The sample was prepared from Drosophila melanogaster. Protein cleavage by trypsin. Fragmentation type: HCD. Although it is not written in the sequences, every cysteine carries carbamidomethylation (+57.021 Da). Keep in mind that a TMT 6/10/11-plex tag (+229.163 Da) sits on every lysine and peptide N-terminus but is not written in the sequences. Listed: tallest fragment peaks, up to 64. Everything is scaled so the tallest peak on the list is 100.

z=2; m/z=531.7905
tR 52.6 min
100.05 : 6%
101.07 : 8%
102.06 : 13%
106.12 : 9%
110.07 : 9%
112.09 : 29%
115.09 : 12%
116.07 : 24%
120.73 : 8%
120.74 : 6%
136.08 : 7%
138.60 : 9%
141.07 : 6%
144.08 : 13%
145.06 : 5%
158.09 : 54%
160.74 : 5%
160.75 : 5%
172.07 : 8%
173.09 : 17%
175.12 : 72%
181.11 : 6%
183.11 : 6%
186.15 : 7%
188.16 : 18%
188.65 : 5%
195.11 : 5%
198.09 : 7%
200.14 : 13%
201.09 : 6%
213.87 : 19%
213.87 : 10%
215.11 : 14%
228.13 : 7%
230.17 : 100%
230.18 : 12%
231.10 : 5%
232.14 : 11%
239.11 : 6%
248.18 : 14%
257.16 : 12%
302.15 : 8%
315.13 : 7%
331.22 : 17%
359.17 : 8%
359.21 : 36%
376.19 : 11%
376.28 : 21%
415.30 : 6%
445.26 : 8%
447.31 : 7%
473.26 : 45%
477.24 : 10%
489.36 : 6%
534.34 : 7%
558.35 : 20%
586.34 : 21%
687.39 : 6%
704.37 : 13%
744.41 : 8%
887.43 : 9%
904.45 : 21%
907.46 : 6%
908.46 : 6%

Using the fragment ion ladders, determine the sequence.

The precursor ion (m/z 531.7905, charge 2+) has a neutral mass of 1061.566 Da.

y series, C-terminal end first, starting from the mass of water plus a proton (19.018):
y1 175.12: +156.10 = R
y2 232.14: +57.02 = G
y4 376.19: +144.05 = a gap consistent with G + S
y5 477.24: +101.05 = T
y7 704.37: +227.13 = a gap consistent with A + R, or L/I + N, or Q + V
End of the y ladder to MH+: 358.20 = E with the terminal +229.16

The b-ion series, read from the N-terminus, with a start of 1.007 (one proton):
b1 359.21: +358.20 = E with the terminal +229.16
b2 473.26: +114.05 = N
b3 586.34: +113.08 = L/I
b4 687.39: +101.05 = T
b5 744.41: +57.02 = G
Last b -> MH+ - H2O (whole peptide): 300.15 = a gap, not read here

Between the cleavages of b 744.41 and y 232.14, by the precursor mass: 87.03 = S

Peptide match ENLTGSGR; calc. mass 1061.567 Da. The masses do not tell L from I, so that choice is not read from the ladders.

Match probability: 0.99
Fragment assignments: 102.06 is imm(E); 112.09 is imm(R-NH3); 158.09 is y1-NH3; 175.12 is y1; 215.11 is y2-NH3; 230.17 is tag ion; 232.14 is y2; 302.15 is y3-NH3; 331.22 is a1; 359.17 is y4-NH3; 359.21 is b1; 376.19 is y4; 445.26 is a2; 473.26 is b2; 477.24 is y5; 558.35 is a3; 586.34 is b3; 687.39 is b4; 704.37 is y7; 744.41 is b5